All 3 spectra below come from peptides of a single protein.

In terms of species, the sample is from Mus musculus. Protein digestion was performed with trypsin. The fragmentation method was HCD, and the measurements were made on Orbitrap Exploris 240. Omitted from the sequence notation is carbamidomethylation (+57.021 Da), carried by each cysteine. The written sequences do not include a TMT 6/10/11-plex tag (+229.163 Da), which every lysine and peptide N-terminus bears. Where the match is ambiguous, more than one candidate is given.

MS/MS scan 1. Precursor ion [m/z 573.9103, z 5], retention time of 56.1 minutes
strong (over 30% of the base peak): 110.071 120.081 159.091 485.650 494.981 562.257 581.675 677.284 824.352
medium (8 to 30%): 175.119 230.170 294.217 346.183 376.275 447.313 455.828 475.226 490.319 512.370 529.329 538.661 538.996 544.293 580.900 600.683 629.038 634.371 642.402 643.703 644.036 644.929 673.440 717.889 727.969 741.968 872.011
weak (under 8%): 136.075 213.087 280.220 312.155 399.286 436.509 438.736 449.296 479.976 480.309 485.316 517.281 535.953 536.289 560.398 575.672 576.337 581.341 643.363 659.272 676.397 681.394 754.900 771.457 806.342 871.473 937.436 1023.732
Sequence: KPLLLHQGHMEWLFDSEGNR
Match probability: 0.99
Ion assignments: 110.071 [imm H]; 120.081 [imm F]; 159.091 [imm W]; 175.119 [y1]; 230.170 [intact tag]; 294.217 [b1^2]; 346.183 [y3]; 399.286 [b3^2]; 447.313 [b4-NH3^2]; 449.296 [b8^3]; 455.828 [b4^2]; 475.226 [y4]; 494.981 [b9^3]; 512.370 [b5^2]; 538.661 [b10^3]; 538.996 [b10^3 M+1]; 562.257 [y5]; 580.900 [b6^2]; 581.675 [b11^3]; 643.703 [b12^3]; 644.036 [b12^3 M+1]; 644.929 [b7^2]; 659.272 [y6-H2O]; 673.440 [b8^2]; 677.284 [y6]; 681.394 [b13^3]; 741.968 [b9^2]; 806.342 [y7-H2O]; 824.352 [y7]; 872.011 [b11^2]; 937.436 [y8]; 1023.732 [b5]

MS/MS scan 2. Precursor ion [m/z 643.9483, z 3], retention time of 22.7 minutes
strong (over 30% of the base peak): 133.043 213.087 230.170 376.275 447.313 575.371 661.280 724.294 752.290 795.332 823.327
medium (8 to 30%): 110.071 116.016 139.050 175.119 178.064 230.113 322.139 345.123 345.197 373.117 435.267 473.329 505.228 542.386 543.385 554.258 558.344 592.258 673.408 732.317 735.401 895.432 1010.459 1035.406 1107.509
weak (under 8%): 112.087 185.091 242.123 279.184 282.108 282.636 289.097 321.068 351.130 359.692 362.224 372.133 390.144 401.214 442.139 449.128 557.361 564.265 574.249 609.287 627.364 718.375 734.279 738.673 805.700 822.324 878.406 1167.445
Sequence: DCSCAPDCCQAK
Match probability: 0.99
Ion assignments: 133.043 [imm C(cam)]; 185.091 [internal PD-CO]; 213.087 [internal PD]; 230.170 [intact tag]; 289.097 [internal CQ]; 321.068 [internal CC]; 345.197 [b1]; 359.692 [y4-NH3^2]; 373.117 [internal PDC]; 376.275 [y1]; 447.313 [y2]; 449.128 [internal CCQ]; 505.228 [b2]; 554.258 [y7^2]; 557.361 [y3-H2O]; 558.344 [y3-NH3]; 564.265 [a3]; 574.249 [b3-H2O]; 575.371 [y3]; 592.258 [b3]; 661.280 [y9-NH3^2]; 718.375 [y4-NH3]; 724.294 [a4]; 734.279 [b4-H2O]; 735.401 [y4]; 752.290 [b4]; 795.332 [a5]; 823.327 [b5]; 878.406 [y5-NH3]; 895.432 [y5]; 1010.459 [y6]; 1035.406 [b7]; 1107.509 [y7]

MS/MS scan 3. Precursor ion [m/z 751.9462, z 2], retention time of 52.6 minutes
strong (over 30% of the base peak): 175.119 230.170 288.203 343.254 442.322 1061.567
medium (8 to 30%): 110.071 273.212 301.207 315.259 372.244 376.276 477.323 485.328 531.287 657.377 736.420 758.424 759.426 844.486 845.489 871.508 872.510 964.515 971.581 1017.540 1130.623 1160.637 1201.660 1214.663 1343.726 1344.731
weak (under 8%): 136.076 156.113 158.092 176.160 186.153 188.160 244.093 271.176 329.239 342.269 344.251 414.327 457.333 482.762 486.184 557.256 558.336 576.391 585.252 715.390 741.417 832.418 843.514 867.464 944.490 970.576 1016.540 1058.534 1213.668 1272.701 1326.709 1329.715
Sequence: IVPPMCVTK
Match probability: 0.99
Ion assignments: 230.170 [intact tag]; 315.259 [a1]; 343.254 [b1]; 376.276 [y1]; 414.327 [a2]; 442.322 [b2]; 477.323 [y2]; 482.762 [y6^2]; 486.184 [internal PPMC]; 531.287 [y7^2]; 576.391 [y3]; 585.252 [internal PPMCV]; 736.420 [y4]; 867.464 [y5]; 964.515 [y6]; 1061.567 [y7]; 1160.637 [y8]
Probably mixed in: AAIGDTLVQDIR (2+), giving 175.119 [y1]; 288.203 [y2]; 372.244 [b2]; 485.328 [b3]; 657.377 [b5]; 758.424 [b6]; 844.486 [y7]; 871.508 [b7]; 970.576 [b8]; 1016.540 [y9]; 1213.668 [b10]

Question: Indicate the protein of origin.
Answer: Alanine--glyoxylate aminotransferase 2, mitochondrial (Agxt2, Q3UEG6).

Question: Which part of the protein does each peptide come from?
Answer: KPLLLHQGHMEWLFDSEGNR (83-102), DCSCAPDCCQAK (250-261), IVPPMCVTK (482-490).

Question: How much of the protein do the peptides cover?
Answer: Together they cover 41 out of 513 residues (8%).